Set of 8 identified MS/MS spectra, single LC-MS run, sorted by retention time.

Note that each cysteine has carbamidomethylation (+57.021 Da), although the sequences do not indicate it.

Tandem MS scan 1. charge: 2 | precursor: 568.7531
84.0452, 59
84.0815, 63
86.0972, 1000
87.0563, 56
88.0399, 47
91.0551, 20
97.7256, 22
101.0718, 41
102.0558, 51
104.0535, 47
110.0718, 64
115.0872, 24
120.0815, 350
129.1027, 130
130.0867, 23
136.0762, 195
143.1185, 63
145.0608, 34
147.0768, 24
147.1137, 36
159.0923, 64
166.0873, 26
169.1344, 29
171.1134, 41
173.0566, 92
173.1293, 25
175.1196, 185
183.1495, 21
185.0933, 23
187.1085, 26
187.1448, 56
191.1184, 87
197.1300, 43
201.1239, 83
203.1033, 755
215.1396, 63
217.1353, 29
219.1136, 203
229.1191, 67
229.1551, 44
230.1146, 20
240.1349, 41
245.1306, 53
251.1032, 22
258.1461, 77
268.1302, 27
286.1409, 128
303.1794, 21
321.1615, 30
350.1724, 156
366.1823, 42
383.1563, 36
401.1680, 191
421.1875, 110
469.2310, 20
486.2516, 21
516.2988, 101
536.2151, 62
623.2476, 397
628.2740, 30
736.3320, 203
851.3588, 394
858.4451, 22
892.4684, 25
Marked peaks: immonium L/I at 86.0972, a1 at 88.0399, immonium M at 104.0535, internal GL-CO at 143.1185, a2 at 145.0608, internal GL at 171.1134, b2 at 173.0566, internal IS-CO at 173.1293, y1 at 175.1196, internal IS at 201.1239, internal LD at 229.1191, a3 at 258.1461, b3-H2O at 268.1302, b3 at 286.1409, b4-H2O at 383.1563, b4 at 401.1680, y3 at 421.1875, y4 at 536.2151, y5 at 623.2476, y6 at 736.3320, y7 at 851.3588
Possible identities:
- DGLDISDMDR (confident, 99%)
Modifications: none | Formula: C44H73N13O20S | Theoretical neutral mass: 1135.4816 Da | Protein: Septin-type G domain-containing protein (NEMVEDRAFT_v1g240575, A7RTI7) | Order not fixed by the main ion series: D1-G2, M8-D9

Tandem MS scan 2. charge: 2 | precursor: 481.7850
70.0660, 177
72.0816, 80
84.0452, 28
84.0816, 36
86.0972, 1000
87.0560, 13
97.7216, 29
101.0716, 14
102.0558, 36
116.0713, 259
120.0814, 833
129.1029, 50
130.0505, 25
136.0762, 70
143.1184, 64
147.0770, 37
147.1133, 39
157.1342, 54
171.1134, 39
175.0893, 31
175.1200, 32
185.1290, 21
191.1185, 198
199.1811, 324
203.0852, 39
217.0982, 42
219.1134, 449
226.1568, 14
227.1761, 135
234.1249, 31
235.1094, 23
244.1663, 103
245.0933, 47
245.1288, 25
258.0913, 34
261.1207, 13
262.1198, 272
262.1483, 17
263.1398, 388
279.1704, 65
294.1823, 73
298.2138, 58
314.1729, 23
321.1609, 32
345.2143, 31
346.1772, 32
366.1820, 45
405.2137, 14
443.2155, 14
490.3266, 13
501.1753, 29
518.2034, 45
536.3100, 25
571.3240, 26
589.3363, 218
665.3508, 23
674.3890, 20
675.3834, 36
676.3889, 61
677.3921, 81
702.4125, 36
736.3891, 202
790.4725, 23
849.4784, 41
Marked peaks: immonium E-H2O at 84.0452, immonium K-NH3 at 84.0816, immonium L/I at 86.0972, immonium E at 102.0558, immonium F at 120.0814, y1-H2O at 129.1029, y1 at 147.1133, internal LA-CO at 157.1342, internal LA at 185.1290, a2 at 199.1811, b2 at 227.1761, y2 at 294.1823, b3 at 298.2138, internal LAE at 314.1729, y3-H2O at 405.2137, internal AELE at 443.2155, y4 at 536.3100, y5 at 665.3508, y6 at 736.3891, y7 at 849.4784
Possible identities:
- LLAELEFK (confident, 99%)
Modifications: none | Formula: C46H75N9O13 | Theoretical neutral mass: 961.5484 Da | Protein: Neuroglian (NEMVEDRAFT_v1g240518, A7RT95) | Order not fixed by the main ion series: L5-E6

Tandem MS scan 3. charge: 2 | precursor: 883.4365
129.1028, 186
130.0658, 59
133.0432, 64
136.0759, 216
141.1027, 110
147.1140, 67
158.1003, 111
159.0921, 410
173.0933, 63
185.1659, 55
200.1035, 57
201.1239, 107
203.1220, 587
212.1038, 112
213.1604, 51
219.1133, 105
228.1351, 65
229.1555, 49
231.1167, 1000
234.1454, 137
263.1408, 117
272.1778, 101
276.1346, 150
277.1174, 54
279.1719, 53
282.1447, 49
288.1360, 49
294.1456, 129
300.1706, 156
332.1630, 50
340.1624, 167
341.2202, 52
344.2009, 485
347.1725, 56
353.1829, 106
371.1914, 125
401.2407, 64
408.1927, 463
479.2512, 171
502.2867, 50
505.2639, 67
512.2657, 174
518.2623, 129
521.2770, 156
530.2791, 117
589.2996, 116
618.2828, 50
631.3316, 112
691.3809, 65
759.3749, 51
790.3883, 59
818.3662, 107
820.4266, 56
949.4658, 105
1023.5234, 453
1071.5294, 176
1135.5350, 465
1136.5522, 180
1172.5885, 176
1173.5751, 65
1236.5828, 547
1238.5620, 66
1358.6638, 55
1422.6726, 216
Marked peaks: y1-H2O at 129.1028, y1 at 147.1140, immonium W at 159.0921, internal VL-CO at 185.1659, a2 at 203.1220, internal VL at 213.1604, internal IGG at 228.1351, b2 at 231.1167, internal LW-CO at 272.1778, y2-NH3 at 277.1174, internal WT at 288.1360, y2 at 294.1456, internal LW at 300.1706, internal GLIG at 341.2202, b3 at 344.2009, y4 at 408.1927, a4 at 502.2867, b4-H2O at 512.2657, y5 at 521.2770, b4 at 530.2791, b5 at 631.3316, y7 at 691.3809, y14-H2O++ at 759.3749, y8 at 820.4266, y9 at 949.4658, y11-CH4SO at 1071.5294, y11 at 1135.5350, y12-CH4SO at 1172.5885, y12 at 1236.5828, b12 at 1358.6638, y13 at 1422.6726
Possible identities:
- MVLWTGEEEGLIGGM(ox)K (confident, 99%)
Modifications: oxidation on M15 | Formula: C77H124N18O25S2 | Theoretical neutral mass: 1764.8426 Da | Protein: Carboxypeptidase Q (NEMVEDRAFT_v1g186283, A7S6G6) | Order not fixed by the main ion series: M1-V2, G6-E7, G10-L11

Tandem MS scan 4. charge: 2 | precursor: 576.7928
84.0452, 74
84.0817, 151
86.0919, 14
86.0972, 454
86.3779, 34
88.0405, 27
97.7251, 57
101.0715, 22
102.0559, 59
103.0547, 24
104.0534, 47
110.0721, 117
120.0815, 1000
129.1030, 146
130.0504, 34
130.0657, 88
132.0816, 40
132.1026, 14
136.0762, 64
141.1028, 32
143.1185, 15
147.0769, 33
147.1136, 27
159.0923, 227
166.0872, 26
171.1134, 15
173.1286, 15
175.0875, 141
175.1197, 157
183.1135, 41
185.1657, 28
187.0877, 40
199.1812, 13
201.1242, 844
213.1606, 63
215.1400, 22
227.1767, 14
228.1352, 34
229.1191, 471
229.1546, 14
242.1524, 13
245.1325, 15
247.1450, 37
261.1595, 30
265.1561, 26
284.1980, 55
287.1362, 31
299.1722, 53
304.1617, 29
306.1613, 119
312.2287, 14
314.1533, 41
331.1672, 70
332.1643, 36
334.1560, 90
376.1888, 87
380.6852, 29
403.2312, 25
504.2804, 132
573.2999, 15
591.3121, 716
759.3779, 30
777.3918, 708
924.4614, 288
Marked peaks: immonium E-H2O at 84.0452, immonium L/I at 86.0972, a1 at 88.0405, immonium E at 102.0559, immonium F at 120.0815, immonium W at 159.0923, y1 at 175.1197, a2 at 201.1242, b2 at 229.1191, internal LF at 261.1595, y2-NH3 at 287.1362, y2 at 304.1617, internal FW-CO at 306.1613, internal FW at 334.1560, b3 at 376.1888, y6-NH3++ at 380.6852, y3 at 403.2312, y4 at 504.2804, y5-H2O at 573.2999, y5 at 591.3121, y6-H2O at 759.3779, y6 at 777.3918, y7 at 924.4614
Possible identities:
- DLFWSTVER (confident, 99%)
Modifications: none | Formula: C53H77N13O16 | Theoretical neutral mass: 1151.5611 Da | Order not fixed by the main ion series: D1-L2

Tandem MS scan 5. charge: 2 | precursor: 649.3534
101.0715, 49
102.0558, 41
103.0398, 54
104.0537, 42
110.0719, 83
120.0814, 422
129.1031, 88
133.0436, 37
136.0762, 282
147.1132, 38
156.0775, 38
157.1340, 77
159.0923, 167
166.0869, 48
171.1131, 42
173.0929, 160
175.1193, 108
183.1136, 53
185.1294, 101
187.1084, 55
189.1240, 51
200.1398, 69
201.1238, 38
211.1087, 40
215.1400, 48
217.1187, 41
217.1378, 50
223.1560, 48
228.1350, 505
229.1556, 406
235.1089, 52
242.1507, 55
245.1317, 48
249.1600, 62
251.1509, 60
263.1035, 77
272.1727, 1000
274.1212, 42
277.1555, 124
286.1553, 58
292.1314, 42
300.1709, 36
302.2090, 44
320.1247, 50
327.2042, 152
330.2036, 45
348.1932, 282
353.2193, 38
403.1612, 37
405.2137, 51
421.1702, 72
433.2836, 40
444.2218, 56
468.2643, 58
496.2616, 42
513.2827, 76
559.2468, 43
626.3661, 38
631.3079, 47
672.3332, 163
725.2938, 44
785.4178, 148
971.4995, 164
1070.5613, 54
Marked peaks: immonium W at 159.0923, y1 at 175.1193, a2 at 200.1398, b2-NH3 at 211.1087, b2 at 228.1350, y2 at 272.1727, internal VW at 286.1553, internal WI at 300.1709, b3 at 327.2042, y4 at 444.2218, b4-NH3 at 496.2616, b4 at 513.2827, y5 at 559.2468, b5 at 626.3661, y6 at 672.3332, y7 at 785.4178, y8 at 971.4995, y9 at 1070.5613
Possible identities:
- LNVWILDGDPR (confident, 99%)
Modifications: none | Formula: C59H92N16O17 | Theoretical neutral mass: 1296.6826 Da | Protein: Dynein light intermediate chain (NEMVEDRAFT_v1g40628, A7RRH9) | Order not fixed by the main ion series: L1-N2, G8-D9

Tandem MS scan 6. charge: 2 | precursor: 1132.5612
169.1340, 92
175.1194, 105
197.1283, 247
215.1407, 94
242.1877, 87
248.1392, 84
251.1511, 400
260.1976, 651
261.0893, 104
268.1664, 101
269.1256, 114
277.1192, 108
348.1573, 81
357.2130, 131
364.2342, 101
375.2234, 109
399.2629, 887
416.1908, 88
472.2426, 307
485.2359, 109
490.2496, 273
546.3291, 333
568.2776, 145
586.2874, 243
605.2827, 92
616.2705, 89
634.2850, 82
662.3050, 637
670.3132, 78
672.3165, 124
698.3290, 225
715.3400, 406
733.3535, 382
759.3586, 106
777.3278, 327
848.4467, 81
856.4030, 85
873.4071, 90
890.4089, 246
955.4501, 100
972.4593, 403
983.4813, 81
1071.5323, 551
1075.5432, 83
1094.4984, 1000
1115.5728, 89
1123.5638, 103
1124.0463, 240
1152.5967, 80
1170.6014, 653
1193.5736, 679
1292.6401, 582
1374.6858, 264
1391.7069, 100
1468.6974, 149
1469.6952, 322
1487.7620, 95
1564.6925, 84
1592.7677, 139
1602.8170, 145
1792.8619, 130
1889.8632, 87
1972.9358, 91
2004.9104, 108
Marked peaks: b2 at 242.1877, y2 at 260.1976, b3 at 357.2130, y3 at 375.2234, b4 at 472.2426, y4 at 490.2496, y5 at 605.2827, y6 at 662.3050, b6 at 672.3165, b7 at 759.3586, y7 at 777.3278, b8 at 873.4071, y8 at 890.4089, b9-NH3 at 955.4501, b9 at 972.4593, b10 at 1071.5323, y10 at 1094.4984, prec-H2O++ at 1123.5638, prec-NH3++ at 1124.0463, b11-H2O at 1152.5967, b11 at 1170.6014, y11 at 1193.5736, y12 at 1292.6401, b13 at 1374.6858, y13 at 1391.7069, b14 at 1487.7620, y15 at 1592.7677, b15 at 1602.8170, y17 at 1792.8619, b18 at 1889.8632, b19 at 2004.9104
Possible identities:
- KLDDAESNVVVGFLDGDDDLK (confident, 99%)
Modifications: none | Formula: C97H154N24O38 | Theoretical neutral mass: 2263.0856 Da | Protein: Protein disulfide-isomerase (NEMVEDRAFT_v1g218982, A7SXD7) | Order not fixed by the main ion series: K1-L2, A5-E6, G12-F13, L20-K21

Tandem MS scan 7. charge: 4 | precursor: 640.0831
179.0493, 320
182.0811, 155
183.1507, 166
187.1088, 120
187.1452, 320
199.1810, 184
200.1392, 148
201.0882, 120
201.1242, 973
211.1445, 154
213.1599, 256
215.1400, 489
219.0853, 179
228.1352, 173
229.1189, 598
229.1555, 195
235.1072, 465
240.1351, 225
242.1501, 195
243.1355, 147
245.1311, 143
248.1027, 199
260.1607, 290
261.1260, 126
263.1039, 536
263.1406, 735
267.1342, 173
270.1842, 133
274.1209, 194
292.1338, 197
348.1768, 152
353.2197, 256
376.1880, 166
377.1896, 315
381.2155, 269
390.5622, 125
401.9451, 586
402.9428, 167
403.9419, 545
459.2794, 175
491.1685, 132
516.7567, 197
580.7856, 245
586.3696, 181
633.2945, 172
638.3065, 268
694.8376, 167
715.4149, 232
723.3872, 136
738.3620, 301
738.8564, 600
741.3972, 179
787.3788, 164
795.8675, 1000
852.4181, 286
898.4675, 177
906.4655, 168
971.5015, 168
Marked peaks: b2-H2O at 240.1351, y4 at 459.2794, y9++ at 516.7567, y10++ at 580.7856, y11++ at 638.3065, y12++ at 694.8376, b6-H2O at 723.3872, y13++ at 738.3620, b6 at 741.3972, y14++ at 795.8675, y15++ at 852.4181
Possible identities:
- EKPLCILIDSLDQLTDEDGARR (probable, 90%)
Modifications: only the fixed ones | Formula: C107H181N31O39S | Theoretical neutral mass: 2556.2854 Da | Protein: NACHT domain-containing protein (NEMVEDRAFT_v1g94204, A7RUS0) | Order not fixed by the main ion series: E1-I6, L14-D18, G19-R22

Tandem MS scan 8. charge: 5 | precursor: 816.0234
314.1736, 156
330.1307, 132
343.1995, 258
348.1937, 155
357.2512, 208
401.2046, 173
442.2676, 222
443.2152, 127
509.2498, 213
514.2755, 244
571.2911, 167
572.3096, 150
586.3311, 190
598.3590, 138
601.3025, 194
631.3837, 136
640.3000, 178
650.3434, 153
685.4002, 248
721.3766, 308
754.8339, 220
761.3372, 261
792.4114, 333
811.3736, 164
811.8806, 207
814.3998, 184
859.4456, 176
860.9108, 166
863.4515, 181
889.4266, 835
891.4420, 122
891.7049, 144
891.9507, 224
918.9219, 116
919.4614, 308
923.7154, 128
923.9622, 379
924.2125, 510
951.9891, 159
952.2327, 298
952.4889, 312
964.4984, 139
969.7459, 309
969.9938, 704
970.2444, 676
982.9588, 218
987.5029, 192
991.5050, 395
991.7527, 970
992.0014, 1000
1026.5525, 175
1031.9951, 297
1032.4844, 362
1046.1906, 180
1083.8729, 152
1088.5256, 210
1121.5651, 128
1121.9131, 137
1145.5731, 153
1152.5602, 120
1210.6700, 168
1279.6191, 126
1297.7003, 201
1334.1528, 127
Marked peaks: internal ALE at 314.1736, internal EEA at 330.1307, internal SALE at 401.2046, internal ALEE at 443.2152, y8++ at 509.2498, y4 at 514.2755, y5 at 601.3025, y10++ at 640.3000, y12++ at 754.8339, y6 at 761.3372, y13++ at 811.3736, y13++ 13C at 811.8806, y20+++ at 814.3998, y14++ at 860.9108, y22+++ at 889.4266, y17++ at 1031.9951, y26+++ at 1046.1906, y27+++ at 1083.8729, y18++ at 1088.5256, y28+++ at 1121.5651, y19++ at 1152.5602
Possible identities:
- ISALEEALLNLKDPQHQIVQDVLNDFDKQCSPNQR (probable, 90%)
Modifications: only the fixed ones | Formula: C175H283N51O59S | Theoretical neutral mass: 4075.0433 Da | Protein: 3-hydroxyisobutyryl-CoA hydrolase, mitochondrial (NEMVEDRAFT_v1g158887, A7RHZ5) | Order not fixed by the main ion series: I1-A7, N10-D13, P14-Q15, V19-D21, N24-D25, F26-D27, K28-Q29, P32-R35
Probably mixed in: LAYVALDFEQEMATAAASSSLEK, 3+, precursor 815.73. Ions: b3 at 348.1937, b6 at 631.3837, y7 at 721.3766, y8 at 792.4114, y9 at 863.4515, y10 at 964.4984, b11 at 1279.6191

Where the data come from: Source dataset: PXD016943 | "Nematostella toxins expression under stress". The sample was sourced from Nematostella vectensis. The study asks how abiotic stress affects venom (toxin) production in the sea anemone Nematostella vectensis from populations along a latitudinal cline. For proteomics, female polyps from a Massachusetts and a North Carolina population were exposed to a combined stress (heat, salinity, UV) or kept at control conditions, and their proteomes were compared by label-free quantification, with control and stress samples run in pairs and technical triplicates. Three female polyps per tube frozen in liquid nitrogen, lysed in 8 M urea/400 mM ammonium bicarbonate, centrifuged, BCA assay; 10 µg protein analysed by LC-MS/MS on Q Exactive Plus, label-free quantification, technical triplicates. The sample: material: whole polyps (3 females pooled); strain: North Carolina population; treatment: control (20 °C, normal conditions). For digestion, trypsin was used. These are HCD spectra.